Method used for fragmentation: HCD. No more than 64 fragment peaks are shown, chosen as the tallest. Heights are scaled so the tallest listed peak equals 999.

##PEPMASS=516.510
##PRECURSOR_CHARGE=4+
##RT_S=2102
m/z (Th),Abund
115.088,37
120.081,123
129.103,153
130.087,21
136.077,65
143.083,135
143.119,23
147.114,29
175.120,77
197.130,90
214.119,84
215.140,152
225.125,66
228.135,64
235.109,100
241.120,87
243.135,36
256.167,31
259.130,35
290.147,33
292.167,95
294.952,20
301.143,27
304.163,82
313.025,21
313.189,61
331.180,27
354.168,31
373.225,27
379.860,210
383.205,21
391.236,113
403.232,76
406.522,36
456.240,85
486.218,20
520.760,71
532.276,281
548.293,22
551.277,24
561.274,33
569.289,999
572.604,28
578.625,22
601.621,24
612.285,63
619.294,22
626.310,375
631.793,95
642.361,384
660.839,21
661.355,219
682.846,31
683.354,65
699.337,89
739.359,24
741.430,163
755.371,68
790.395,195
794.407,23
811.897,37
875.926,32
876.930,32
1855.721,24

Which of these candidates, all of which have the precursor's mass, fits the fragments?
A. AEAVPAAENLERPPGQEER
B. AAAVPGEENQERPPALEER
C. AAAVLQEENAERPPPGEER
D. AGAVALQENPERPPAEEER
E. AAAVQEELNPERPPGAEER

Answer: E
Count of matched b and y ions: 5 for A, 6 for B, 9 for C, 2 for D and 15 for E.

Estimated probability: 0.90
Fragment annotation:
ion	m/z
a2	115.088
b2	143.083
y1	175.120
b3	214.119
internal-EL-CO	215.140
internal-EL-H2O	225.125
internal-VQ	228.135
internal-EL	243.135
y2	304.163
b4	313.189
y10³⁺	379.860
internal-PER	383.205
y8²⁺	456.240
y9²⁺	520.760
y10²⁺	569.289
y11²⁺	626.310
y12²⁺	682.846
b7	699.337
y7	755.371
b8-H2O	794.407
y14²⁺	811.897
y15²⁺	875.926